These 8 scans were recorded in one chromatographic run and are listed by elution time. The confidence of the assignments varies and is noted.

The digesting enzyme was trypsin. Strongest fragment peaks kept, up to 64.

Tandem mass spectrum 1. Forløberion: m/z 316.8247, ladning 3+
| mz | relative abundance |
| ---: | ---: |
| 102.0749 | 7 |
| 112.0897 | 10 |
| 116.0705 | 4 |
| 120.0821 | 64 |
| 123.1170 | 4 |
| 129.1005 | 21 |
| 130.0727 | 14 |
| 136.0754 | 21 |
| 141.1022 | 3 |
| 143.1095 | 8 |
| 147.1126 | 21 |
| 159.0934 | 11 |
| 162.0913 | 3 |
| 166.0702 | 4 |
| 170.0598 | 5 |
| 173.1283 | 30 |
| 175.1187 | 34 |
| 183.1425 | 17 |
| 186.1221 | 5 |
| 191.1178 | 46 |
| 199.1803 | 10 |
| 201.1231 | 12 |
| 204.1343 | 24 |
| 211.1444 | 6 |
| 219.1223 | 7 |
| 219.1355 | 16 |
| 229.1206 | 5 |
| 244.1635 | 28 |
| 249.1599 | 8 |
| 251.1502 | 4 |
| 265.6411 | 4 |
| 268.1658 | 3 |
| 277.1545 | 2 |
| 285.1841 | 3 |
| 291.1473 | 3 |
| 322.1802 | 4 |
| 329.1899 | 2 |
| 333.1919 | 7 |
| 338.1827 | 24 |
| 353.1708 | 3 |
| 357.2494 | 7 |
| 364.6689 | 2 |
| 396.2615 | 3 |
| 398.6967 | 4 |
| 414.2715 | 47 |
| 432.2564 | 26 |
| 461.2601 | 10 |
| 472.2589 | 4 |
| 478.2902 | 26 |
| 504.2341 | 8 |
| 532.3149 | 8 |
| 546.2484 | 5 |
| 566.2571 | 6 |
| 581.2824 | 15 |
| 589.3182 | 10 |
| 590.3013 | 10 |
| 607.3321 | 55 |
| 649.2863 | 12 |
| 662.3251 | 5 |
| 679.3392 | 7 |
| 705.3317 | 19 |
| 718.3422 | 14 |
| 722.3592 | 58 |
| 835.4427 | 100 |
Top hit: DLHGWYR selected as M+2
P(correct): 30%
Close rivals: none
Annotation: 175.1187 y1, 338.1827 y2, 136.0754 imm(Y), 581.2824 y4, 718.3422 y5, 201.1231 a2, 159.0934 imm(W), 229.1206 b2, 291.1473 y4^2

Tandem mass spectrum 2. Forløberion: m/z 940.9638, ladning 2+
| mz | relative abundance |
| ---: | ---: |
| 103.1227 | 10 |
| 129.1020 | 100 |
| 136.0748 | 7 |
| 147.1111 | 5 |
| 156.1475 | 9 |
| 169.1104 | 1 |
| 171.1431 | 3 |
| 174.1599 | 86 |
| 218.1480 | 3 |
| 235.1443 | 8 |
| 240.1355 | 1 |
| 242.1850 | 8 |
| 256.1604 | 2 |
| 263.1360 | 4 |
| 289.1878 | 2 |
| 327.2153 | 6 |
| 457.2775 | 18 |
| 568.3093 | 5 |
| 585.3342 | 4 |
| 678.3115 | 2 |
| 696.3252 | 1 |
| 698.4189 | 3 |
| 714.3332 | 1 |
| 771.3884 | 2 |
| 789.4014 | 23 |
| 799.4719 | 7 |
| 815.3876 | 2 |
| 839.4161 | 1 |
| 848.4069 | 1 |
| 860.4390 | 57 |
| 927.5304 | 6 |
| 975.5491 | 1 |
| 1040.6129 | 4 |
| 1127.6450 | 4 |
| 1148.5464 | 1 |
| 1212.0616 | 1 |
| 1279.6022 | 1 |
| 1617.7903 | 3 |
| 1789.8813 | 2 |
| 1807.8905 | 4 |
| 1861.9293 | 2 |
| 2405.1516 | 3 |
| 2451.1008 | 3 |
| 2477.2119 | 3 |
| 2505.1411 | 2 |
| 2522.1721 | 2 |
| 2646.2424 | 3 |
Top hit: VYGTDCNSLQTIQPAAAK selected as M+1
P(correct): 99%
Close rivals: none
Annotation: 129.1020 y1-H2O, 457.2775 y5, 235.1443 a2, 136.0748 imm(Y), 799.4719 y8, 927.5304 y9, 568.3093 y6-NH3, 147.1111 y1, 585.3342 y6, 263.1360 b2, 1127.6450 y11, 1040.6129 y10, 1617.7903 y16, 698.4189 y7, 218.1480 y2, 289.1878 y3

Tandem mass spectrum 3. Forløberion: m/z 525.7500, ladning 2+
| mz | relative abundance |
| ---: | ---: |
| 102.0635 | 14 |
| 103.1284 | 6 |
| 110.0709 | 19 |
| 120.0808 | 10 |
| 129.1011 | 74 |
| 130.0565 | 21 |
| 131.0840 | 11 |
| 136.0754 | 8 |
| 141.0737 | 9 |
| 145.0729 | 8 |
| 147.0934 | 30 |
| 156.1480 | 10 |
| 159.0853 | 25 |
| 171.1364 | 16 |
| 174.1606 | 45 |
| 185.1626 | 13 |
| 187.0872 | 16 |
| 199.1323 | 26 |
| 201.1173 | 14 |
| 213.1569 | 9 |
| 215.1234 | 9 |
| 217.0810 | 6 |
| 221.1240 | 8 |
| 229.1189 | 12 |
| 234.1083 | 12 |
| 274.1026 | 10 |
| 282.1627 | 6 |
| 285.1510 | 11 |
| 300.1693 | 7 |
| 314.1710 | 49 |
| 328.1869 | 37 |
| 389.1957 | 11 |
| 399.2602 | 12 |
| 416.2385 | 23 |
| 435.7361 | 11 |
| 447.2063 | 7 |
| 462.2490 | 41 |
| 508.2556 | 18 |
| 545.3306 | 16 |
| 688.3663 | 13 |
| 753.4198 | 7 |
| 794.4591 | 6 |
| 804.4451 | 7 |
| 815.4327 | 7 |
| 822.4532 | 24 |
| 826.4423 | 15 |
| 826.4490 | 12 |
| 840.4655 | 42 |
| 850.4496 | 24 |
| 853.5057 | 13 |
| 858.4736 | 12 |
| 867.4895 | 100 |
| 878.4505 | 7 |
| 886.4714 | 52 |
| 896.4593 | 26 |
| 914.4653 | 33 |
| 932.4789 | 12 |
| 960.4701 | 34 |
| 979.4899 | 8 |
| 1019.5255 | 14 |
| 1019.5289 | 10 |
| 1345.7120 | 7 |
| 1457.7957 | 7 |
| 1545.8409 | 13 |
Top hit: WIM[+15.9949]AVAESQ
P(correct): 30%
Close rivals: none
Annotation: 234.1083 y2, 300.1693 b2, 447.2063 b3, 282.1627 b2-H2O, 217.0810 y2-NH3

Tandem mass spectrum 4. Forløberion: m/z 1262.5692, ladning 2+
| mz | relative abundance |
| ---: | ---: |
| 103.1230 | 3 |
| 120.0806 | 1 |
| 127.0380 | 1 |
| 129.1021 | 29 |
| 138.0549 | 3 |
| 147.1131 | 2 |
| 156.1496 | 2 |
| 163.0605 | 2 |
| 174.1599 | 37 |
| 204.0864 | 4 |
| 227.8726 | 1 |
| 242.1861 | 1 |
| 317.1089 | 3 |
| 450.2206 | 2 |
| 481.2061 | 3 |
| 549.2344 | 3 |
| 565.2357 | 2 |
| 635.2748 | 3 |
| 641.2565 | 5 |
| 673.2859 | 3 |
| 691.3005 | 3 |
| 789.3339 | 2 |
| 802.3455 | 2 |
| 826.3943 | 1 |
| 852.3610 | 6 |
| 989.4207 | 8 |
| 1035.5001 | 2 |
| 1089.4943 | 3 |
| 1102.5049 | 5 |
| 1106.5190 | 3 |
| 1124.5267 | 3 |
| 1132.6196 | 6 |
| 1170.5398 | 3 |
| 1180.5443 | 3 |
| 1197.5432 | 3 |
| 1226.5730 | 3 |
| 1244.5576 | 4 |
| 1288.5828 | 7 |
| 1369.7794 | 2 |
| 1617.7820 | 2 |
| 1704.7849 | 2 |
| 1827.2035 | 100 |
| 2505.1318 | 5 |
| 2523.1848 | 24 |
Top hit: SNDFNLQSTEVWLHSEADSSEK selected as M+1
P(correct): 90%
Close rivals: none
Annotation: 129.1021 y1-H2O, 989.4207 y9, 1288.5828 y11, 852.3610 y8, 1102.5049 y10, 691.3005 b6, 317.1089 b3, 450.2206 y4, 802.3455 b7-NH3, 147.1131 y1, 1704.7849 y15, 120.0806 imm(F)

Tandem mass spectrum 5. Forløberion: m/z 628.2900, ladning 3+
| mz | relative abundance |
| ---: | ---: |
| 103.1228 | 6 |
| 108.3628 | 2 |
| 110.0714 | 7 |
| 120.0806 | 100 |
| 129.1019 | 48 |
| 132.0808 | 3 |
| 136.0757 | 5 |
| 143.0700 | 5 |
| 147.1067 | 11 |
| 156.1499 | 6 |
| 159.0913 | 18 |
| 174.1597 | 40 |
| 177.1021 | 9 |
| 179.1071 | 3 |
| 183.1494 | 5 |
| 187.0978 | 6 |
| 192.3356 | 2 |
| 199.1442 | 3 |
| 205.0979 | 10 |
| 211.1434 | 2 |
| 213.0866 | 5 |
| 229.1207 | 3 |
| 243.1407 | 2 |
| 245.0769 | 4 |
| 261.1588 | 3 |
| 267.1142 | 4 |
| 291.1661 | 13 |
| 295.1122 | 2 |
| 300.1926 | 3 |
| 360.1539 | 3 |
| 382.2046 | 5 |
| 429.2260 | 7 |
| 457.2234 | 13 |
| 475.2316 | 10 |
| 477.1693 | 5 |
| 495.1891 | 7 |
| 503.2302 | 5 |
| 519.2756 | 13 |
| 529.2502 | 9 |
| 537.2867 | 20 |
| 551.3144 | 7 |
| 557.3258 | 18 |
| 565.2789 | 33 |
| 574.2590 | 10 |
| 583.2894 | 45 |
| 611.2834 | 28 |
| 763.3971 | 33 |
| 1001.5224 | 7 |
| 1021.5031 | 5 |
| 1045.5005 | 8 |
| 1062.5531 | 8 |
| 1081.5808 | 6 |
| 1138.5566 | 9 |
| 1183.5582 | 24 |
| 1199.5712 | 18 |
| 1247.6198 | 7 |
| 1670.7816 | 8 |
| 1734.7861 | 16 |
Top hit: FGWDEHSM[+15.9949]IPDFLSGK selected as M+1
P(correct): 60%
Close rivals: none
Annotation: 120.0806 imm(F), 129.1019 y1-H2O, 763.3971 y7, 159.0913 imm(W), 1734.7861 y15, 291.1661 y3, 205.0979 b2, 177.1021 a2, 1670.7816 y15-CH4SO, 551.3144 y5, 110.0714 imm(H), 1247.6198 y11, 382.2046 y7^2, 360.1539 internal-PDF

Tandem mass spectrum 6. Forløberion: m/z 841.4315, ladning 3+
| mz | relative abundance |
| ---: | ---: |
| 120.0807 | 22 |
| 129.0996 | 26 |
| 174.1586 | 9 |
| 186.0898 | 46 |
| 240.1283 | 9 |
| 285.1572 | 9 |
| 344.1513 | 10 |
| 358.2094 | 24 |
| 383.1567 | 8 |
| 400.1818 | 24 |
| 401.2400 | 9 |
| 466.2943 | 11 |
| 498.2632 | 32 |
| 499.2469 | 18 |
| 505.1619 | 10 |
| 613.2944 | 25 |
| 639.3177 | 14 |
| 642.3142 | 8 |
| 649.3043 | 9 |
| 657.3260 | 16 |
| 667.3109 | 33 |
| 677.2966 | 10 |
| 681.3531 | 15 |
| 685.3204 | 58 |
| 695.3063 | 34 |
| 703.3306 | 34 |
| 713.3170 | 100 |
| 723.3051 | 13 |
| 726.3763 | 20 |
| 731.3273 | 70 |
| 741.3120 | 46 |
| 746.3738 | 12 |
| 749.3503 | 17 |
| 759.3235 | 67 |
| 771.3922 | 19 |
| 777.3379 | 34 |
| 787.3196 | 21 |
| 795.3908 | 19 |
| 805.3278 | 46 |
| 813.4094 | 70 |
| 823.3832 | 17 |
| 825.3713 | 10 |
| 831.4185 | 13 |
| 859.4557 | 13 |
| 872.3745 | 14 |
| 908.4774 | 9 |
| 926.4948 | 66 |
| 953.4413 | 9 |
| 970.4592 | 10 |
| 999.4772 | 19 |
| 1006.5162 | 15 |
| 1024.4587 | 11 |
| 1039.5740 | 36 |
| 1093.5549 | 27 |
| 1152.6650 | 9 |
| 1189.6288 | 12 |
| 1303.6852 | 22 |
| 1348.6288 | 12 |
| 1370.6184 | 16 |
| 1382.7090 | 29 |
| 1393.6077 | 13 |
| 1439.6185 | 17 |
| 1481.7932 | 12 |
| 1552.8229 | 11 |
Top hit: ANVDVTNQQAVDDLLLSLDGT[-18.0106]PNK
P(correct): 80%
Close rivals: ANVDVTNQQAVDDLLLSLD[-18.0106]GTPNK - 5%
Annotation (top candidate): 813.4094 y8, 926.4948 y9, 186.0898 b2, 1039.5740 y10, 498.2632 y5, 1382.7090 y13, 613.2944 y6, 358.2094 y3, 400.1818 b4, 726.3763 y7, 795.3908 y8-H2O, 499.2469 b5, 1370.6184 b13, 1481.7932 y14, 1552.8229 y15, 1024.4587 b10-NH3, 970.4592 b9, 825.3713 b8-NH3, 1152.6650 y11, 285.1572 b3, 953.4413 b9-NH3, 908.4774 y9-H2O, 383.1567 b4-NH3

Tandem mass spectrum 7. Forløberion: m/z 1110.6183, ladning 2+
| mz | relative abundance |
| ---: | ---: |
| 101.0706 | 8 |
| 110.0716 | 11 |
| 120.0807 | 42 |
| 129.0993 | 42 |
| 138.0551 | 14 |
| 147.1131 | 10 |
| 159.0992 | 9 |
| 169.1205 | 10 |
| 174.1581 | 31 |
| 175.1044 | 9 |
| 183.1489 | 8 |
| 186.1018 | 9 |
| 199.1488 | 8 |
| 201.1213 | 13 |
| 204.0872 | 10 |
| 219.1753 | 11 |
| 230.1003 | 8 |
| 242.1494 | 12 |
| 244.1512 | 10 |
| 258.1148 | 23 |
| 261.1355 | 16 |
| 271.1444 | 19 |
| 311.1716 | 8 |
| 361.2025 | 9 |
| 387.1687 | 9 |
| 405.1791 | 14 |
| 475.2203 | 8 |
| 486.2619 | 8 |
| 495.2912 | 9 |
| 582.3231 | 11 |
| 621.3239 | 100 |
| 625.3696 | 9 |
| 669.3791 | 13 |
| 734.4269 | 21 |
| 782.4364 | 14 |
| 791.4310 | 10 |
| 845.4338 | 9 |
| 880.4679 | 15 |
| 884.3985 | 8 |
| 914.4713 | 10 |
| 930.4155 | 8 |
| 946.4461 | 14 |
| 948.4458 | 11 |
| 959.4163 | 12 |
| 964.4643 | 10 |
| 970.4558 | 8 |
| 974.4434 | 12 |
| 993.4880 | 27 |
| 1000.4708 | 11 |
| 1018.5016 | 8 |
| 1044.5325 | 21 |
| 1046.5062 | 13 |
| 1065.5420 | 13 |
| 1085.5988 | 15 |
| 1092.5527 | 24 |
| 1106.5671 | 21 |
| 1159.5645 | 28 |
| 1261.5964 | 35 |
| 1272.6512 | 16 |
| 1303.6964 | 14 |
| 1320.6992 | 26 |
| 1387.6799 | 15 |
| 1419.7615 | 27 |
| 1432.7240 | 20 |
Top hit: GALASSITVVTIISDAVPYVDK selected as M+1
P(correct): 90%
Close rivals: none
Annotation: 621.3239 y5, 1419.7615 y13, 993.4880 y9, 1320.6992 y12, 1106.5671 y10, 782.4364 b9-H2O, 1303.6964 y12-NH3, 242.1494 b3, 582.3231 b7-H2O, 147.1131 y1, 791.4310 y7, 361.2025 y3, 101.0706 a2, 475.2203 internal-PYVD

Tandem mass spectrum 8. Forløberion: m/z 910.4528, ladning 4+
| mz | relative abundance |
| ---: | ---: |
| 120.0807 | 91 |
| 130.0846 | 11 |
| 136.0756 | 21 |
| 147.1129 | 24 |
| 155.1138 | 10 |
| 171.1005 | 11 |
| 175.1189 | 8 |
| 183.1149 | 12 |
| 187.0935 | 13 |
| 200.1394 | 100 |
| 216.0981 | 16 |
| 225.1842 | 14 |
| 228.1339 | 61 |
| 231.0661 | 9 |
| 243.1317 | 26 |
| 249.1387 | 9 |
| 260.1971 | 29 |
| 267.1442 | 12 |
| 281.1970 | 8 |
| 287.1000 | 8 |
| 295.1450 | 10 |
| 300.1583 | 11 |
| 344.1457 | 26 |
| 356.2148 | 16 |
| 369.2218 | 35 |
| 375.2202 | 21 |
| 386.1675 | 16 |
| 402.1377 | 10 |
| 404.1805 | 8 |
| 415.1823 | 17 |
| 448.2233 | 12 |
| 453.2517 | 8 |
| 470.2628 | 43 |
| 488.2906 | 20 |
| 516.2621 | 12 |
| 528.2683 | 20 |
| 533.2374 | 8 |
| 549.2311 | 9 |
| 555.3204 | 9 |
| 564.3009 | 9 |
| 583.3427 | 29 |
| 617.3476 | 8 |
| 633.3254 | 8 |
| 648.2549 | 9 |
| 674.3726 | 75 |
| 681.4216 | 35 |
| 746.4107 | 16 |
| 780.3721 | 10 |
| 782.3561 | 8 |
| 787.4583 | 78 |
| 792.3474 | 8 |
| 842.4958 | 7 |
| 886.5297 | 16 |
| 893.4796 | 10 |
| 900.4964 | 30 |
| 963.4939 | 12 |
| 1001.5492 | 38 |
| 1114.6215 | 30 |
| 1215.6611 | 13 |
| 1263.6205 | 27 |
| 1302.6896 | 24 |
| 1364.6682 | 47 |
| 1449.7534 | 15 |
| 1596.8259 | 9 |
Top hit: NIIELYFDN[+0.9840]GNVVSTNTFFFSTNNVIGEIDIK
P(correct): 60%
Close rivals: NIIELYFDNGN[+0.9840]VVSTNTFFFSTNNVIGEIDIK - 15%; NIIELYFDNGNVVSTN[+0.9840]TFFFSTNNVIGEIDIK - 10%
Annotation (top candidate): 200.1394 a2, 120.0807 imm(F), 787.4583 y7, 674.3726 y6, 228.1339 b2, 1364.6682 y25-H2O^2, 470.2628 b4, 1114.6215 y10, 583.3427 b5, 260.1971 y2, 243.1317 internal-IE, 1302.6896 y12, 147.1129 y1, 375.2202 y3, 136.0756 imm(Y), 415.1823 internal-GEID, 386.1675 internal-N[+0.9840]GNV, 216.0981 internal-TN, 746.4107 b6, 886.5297 y8, 1449.7534 y13, 1215.6611 y11, 130.0846 y1-NH3, 300.1583 internal-IGE, 893.4796 b7, 295.1450 internal-FF, 1596.8259 y14, 287.1000 internal-N[+0.9840]GN, 404.1805 internal-STNT, 617.3476 y5